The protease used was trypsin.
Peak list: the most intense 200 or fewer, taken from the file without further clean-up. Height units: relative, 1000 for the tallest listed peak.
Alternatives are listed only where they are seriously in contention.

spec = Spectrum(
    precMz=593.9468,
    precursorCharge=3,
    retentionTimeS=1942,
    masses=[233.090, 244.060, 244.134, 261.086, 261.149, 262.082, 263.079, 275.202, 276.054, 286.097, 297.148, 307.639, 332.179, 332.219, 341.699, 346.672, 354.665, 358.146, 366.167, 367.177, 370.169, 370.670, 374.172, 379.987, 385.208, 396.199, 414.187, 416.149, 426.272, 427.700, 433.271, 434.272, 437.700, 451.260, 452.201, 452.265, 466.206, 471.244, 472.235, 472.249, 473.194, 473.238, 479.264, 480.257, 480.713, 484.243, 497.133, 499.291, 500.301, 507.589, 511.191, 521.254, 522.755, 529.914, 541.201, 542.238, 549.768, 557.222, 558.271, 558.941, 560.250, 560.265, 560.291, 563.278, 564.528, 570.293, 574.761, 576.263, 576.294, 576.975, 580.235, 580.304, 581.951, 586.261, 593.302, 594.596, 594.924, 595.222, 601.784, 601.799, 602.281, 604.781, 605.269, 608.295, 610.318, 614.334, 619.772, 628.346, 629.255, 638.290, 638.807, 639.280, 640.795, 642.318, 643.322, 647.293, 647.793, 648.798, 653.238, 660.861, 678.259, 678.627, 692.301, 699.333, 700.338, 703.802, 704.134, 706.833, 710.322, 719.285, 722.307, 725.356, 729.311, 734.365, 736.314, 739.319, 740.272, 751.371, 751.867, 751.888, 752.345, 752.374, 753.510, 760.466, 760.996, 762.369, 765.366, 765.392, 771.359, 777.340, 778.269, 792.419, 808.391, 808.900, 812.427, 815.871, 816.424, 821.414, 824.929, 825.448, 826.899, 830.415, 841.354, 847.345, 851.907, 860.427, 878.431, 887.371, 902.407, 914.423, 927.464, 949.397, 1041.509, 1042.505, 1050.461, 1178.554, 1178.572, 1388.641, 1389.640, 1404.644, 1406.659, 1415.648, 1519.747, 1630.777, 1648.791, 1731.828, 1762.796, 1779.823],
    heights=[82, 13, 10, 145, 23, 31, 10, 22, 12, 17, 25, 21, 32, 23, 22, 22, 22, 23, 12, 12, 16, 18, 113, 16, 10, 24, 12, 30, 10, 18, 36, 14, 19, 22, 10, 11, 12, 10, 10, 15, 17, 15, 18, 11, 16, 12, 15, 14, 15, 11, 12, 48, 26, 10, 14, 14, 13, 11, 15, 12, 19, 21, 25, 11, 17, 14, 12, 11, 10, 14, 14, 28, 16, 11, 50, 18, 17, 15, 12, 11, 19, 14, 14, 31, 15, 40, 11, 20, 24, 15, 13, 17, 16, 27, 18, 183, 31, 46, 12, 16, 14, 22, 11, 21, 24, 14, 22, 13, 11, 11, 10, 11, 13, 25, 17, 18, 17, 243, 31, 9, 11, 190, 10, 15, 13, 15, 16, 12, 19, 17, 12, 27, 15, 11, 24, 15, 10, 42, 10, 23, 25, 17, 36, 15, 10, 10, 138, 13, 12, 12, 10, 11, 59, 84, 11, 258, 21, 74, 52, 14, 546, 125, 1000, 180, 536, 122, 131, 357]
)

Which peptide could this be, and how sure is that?
MEILDHYGIDC(+57.02)TGKK
Probability correct: 99%

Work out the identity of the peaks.
275.202 -> y(2), 433.271 -> y(4), 354.665 -> y(6)++, 821.414 -> y(7), 878.431 -> y(8), 1041.509 -> y(9), 521.254 -> y(9)++, 1178.554 -> y(10), 647.293 -> y(11)++, 1406.659 -> y(12), 1519.747 -> y(13), 1648.791 -> y(14), 261.086 -> b(2), 374.172 -> b(3), 602.281 -> b(5), 370.169 -> b(6)++, 902.407 -> b(7), 860.427 -> y(8)-H2O, 638.290 -> y(11)-H2O++, 1388.641 -> y(12)-H2O, 751.371 -> y(13)-H2O++, 1630.777 -> y(14)-H2O, 233.090 -> a(2), 1779.823 -> p, 262.082 -> internal-C(+57.02)T, 358.146 -> internal-HYG, 471.244 -> internal-EILD, 434.272 -> y(4) iso1, 647.793 -> y(11)++ iso1, 751.867 -> y(13)-H2O++ iso1, 1389.640 -> y(12)-H2O iso1

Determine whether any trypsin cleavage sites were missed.
Yes, 1: after K14.

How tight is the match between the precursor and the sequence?
The m/z calculates to 593.9517, so the error is -8.2 ppm.

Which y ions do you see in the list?
y2, y4, y6, y7, y8, y9, y10, y11, y12, y13 and y14.